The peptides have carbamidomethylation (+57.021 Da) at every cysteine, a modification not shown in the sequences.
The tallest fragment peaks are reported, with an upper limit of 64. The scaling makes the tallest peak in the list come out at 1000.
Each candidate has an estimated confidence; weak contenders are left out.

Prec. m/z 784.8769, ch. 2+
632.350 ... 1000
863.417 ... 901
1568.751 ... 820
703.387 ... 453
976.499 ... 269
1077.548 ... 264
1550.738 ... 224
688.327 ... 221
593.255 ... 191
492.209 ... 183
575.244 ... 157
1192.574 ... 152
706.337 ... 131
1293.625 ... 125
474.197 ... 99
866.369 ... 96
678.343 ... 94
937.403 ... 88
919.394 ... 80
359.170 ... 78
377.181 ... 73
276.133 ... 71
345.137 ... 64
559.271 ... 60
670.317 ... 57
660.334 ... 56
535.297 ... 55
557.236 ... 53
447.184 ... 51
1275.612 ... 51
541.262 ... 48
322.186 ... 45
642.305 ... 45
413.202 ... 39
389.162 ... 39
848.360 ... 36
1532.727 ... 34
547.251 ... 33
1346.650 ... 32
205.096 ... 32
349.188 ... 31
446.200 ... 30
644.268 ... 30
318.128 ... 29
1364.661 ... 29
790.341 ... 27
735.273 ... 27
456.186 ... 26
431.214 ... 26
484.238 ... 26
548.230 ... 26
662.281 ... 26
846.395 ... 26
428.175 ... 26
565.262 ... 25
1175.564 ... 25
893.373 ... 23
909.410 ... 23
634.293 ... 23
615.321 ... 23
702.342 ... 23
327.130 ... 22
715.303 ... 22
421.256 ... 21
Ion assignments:
b2 205.096
b3 276.133
int. TDT 318.128
y2 322.186
int. GATD 345.137
a4 349.188
b4-H2O 359.170
b4 377.181
int. ATDT 389.162
y3 421.256
int. TDTI 431.214
b5-H2O 474.197
b5 492.209
y5 535.297
a6 565.262
b6-H2O 575.244
b6 593.255
y6-NH3 615.321
y6 632.350
a7 678.343
b7-H2O 688.327
y14-H2O(2+) 702.342
y7 703.387
b7 706.337
y8-NH3 846.395
b8-H2O 848.360
y8 863.417
b8 866.369
a9 909.410
b9-H2O 919.394
b9 937.403
y9 976.499
y10 1077.548
y11 1192.574
y12-H2O 1275.612
y12 1293.625
y13-H2O 1346.650
y13 1364.661
p 1568.751
Proposed peptides:
  FGATDTICAPGGVFR (very strong, 99%)
Modified residues: only the fixed ones | Formula: C69H105N19O21S | Calculated mass: 1567.7453 Da | Cleavages seen: 11 of 14 | Specificity: one end was not made by the enzyme | Stretches of unproven order: F1-G2, F14-R15

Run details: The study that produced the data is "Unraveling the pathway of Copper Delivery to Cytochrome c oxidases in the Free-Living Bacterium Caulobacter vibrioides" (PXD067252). The sample comes from Caulobacter vibrioides NA1000. Protease for the digest: trypsin. MS instrument: timsTOF Pro.